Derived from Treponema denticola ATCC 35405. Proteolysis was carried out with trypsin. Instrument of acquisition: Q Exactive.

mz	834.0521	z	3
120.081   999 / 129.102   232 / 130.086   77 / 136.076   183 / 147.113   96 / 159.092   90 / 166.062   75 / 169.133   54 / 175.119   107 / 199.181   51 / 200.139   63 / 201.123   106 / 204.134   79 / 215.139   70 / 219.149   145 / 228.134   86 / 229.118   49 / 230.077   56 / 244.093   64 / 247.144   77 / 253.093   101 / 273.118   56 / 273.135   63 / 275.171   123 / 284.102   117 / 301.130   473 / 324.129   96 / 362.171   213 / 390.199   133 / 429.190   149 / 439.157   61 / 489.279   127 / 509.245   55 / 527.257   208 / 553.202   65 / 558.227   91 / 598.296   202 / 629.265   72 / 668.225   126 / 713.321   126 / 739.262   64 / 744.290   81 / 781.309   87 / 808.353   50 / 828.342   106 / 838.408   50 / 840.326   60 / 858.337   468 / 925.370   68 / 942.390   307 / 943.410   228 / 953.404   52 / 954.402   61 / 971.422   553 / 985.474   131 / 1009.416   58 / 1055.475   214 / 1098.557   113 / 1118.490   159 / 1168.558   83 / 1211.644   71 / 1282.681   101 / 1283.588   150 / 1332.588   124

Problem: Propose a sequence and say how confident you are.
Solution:
1) YHQEAN[Deamidated]GGIFVDIINDDAHDAGK (0.98)

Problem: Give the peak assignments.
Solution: {"120.081": "F immonium", "129.102": "y1-H2O", "130.086": "y1-NH3", "136.076": "Y immonium", "147.113": "y1", "200.139": "internal IN-CO", "201.123": "internal DI-CO", "204.134": "y2", "219.149": "internal FV-CO", "228.134": "internal IN", "229.118": "internal DI", "230.077": "internal ND", "244.093": "internal AN[Deamidated]G", "247.144": "internal FV", "253.093": "internal HD", "273.135": "a2", "275.171": "y3", "301.130": "b2", "324.129": "internal DAH", "362.171": "internal FVD", "390.199": "y4", "429.190": "b3", "439.157": "internal DDAH", "509.245": "y5-H2O", "527.257": "y5", "558.227": "b4", "598.296": "y6", "629.265": "b5", "713.321": "y7", "744.290": "b6", "828.342": "y8", "840.326": "b8-H2O", "858.337": "b8", "925.370": "y9-NH3", "942.390": "y9", "943.410": "b17-NH3^2", "953.404": "b9-H2O", "954.402": "b9-NH3", "971.422": "b9", "1055.475": "y10", "1118.490": "b10", "1168.558": "y11", "1283.588": "y12", "1332.588": "b12"}

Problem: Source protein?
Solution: Tyrosine phenol-lyase (tpl, Q73NN4), residues 131 to 153.

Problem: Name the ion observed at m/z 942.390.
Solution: m/z 942.390 is due to y9, that is, the last 9 residues (NDDAHDAGK), charge 1+.

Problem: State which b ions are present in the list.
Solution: b2, b3, b4, b5, b6, b8, b9, b10 and b12.